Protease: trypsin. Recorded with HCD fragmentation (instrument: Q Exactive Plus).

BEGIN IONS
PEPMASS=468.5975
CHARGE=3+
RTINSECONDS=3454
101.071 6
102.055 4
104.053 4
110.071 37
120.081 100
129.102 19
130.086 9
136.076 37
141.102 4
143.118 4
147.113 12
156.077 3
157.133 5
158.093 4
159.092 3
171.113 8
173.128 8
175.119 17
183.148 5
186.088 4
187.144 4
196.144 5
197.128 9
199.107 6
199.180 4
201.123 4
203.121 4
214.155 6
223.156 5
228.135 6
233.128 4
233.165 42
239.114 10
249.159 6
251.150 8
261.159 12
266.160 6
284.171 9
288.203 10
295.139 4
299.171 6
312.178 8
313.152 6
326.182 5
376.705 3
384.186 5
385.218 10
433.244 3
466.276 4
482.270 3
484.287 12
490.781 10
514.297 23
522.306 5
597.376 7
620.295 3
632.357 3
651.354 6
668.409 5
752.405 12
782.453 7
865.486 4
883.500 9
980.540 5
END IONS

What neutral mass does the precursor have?
1402.771 Da [(m/z − 1.00728) × 3].

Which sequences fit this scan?
FLYPTNALVTHK - fairly high

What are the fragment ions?
immonium F at 120.081, a2 at 233.165, immonium Y at 136.076, immonium H at 110.071, y1-H2O at 129.102, y1 at 147.113, b2 at 261.159, y4 at 484.287, y9^2+ at 490.781, internal-TH at 239.114, y3 at 385.218, y1-NH3 at 130.086, y8 at 883.500, y2 at 284.171, internal-PT-CO at 171.113, internal-VT-CO at 173.128, y5 at 597.376, y7 at 782.453, internal-PT at 199.107, y2-H2O at 266.160, internal-NAL at 299.171, internal-PTN at 313.152, internal-PTNA at 384.186, y6 at 668.409, internal-VT at 201.123, y8-H2O at 865.486, internal-NA-CO at 158.093, internal-NA at 186.088, y4-H2O at 466.276, internal-PTN-H2O at 295.139, y8-H2O^2+ at 433.244, y9-NH3^2+ at 482.270

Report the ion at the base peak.
For m/z 120.081, the assignment is immonium F: the immonium ion of phenylalanine.

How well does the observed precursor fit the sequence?
The mass error is +7.0 ppm, as the calculated m/z is 468.5942.